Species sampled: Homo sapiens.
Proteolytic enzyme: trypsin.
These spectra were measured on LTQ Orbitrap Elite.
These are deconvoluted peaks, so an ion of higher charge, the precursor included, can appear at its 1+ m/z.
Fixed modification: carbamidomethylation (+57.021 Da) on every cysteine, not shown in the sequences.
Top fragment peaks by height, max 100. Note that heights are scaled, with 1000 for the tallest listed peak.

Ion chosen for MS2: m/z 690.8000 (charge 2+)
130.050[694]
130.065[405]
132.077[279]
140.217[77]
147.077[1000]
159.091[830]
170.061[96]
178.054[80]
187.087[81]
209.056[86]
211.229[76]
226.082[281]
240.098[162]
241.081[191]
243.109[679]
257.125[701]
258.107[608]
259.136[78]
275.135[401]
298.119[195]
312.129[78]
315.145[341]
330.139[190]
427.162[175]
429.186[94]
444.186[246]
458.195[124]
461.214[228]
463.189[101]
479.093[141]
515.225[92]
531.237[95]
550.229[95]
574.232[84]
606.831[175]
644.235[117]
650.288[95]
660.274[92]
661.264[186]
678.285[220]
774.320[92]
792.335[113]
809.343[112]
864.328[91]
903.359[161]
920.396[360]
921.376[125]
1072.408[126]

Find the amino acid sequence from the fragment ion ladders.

Precursor record: m/z 690.8000 | charge 2+ | neutral mass 1379.585 Da.

y ions in order from the C-terminus, measured from water plus a proton (19.018):
y1 147.077: +128.059 = Q
y2 275.135: +128.058 = Q
y3 461.214: +186.079 = W
Taking the last y ion from MH+ leaves 919.38 = a gap (residues unknown)

Reading from the N-terminal end, the b series starts at a proton (1.007):
b2 243.109: +242.102 = tentatively N + Q, order unknown
b3 330.139: +87.030 = S
b4 458.195: +128.056 = Q
b5 515.225: +57.030 = G
b6 678.285: +163.060 = Y
b7 792.335: +114.050 = N
b8 920.396: +128.061 = Q
From the last b ion to the whole peptide (MH+, less water): 442.19 = a gap (residues unknown)

Combined: {242.102}SQGYNQWQQ. These steps give only the mass of each gap.

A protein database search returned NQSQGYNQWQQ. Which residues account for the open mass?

242.102: NQ, 242.102 by calculation
Peptide mass: 1379.585 Da (calculated).

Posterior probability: 99%
Ions assigned: y1-17 = 130.050, y1 = 147.077, immonium W = 159.091, b2-17 = 226.082, b2 = 243.109, y2-18 = 257.125, y2-17 = 258.107, y2 = 275.135, b3-18 = 312.129, internal-QW = 315.145, b3 = 330.139, internal-NQW = 429.186, y3-17 = 444.186, b4 = 458.195, y3 = 461.214, b5 = 515.225, a6 = 650.288, b6-18 = 660.274, b6-17 = 661.264, b6 = 678.285, b7-18 = 774.320, b7 = 792.335, b8-17 = 903.359, b8 = 920.396